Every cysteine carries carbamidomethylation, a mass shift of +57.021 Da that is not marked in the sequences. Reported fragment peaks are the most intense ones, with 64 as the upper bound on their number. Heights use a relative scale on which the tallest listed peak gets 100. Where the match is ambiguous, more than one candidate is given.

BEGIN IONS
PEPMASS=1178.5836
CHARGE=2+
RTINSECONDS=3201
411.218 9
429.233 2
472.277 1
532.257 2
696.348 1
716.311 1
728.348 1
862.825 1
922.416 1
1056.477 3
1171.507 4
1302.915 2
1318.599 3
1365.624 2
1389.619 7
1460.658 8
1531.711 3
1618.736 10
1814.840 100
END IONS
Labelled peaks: 532.257 y4, 1056.477 y8, 1171.507 y9 +D, 1318.599 y10 +F, 1389.619 y11 +A, 1460.658 y12 +A, 1531.711 y13 +A, 1618.736 y14 +S, 1814.840 y16 +PV, 429.233 b4, 411.218 b4-H2O
Likeliest peptide: DILSIPVSAAAFDYVFDMEPR (confidence 98%)
PTMs: none | Elemental formula: C108H162N24O33S | Theoretical neutral mass: 2355.1457 Da | Intensity explained: 93% | Precursor neutral mass: 2355.153 Da

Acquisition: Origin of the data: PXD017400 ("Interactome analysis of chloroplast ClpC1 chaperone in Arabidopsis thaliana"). The sample material stems from Arabidopsis thaliana. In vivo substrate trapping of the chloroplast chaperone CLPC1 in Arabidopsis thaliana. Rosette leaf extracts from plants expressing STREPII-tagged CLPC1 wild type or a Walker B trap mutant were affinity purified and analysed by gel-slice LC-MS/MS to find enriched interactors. Conditions of this sample: material: rosette leaf, StrepTactin affinity eluate. Protease for the digest: trypsin. Data were collected on Q Exactive.